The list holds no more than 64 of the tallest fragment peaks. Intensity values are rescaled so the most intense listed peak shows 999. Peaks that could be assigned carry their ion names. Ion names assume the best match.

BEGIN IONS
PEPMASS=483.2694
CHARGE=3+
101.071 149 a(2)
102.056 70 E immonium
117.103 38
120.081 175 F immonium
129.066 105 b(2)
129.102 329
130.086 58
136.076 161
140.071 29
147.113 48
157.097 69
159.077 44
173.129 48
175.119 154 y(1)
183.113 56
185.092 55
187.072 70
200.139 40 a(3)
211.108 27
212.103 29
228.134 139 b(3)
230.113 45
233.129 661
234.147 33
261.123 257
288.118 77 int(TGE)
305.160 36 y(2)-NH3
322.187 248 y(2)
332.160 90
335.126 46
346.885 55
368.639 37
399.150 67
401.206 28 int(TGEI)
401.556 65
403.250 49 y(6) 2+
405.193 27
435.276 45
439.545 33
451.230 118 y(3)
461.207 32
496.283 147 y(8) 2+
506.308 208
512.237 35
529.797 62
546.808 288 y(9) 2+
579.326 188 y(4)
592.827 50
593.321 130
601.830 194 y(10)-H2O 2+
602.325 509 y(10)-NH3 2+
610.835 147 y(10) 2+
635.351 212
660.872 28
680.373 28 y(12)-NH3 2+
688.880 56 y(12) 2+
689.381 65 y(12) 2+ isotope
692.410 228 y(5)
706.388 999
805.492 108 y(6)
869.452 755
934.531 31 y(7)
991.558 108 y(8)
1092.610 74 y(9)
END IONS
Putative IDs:
1. AGVQTGEILKEFR, 99%
Modifications: none
Chemical formula: C64H106N18O20
Precursor error: +2.3 ppm
Share of listed intensity explained: 41%
Cleavages seen: 12 of 12

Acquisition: Organisms in this study: Homo sapiens and Burkholderia thailandensis. The sample was digested using trypsin. Which instrument? Q Exactive.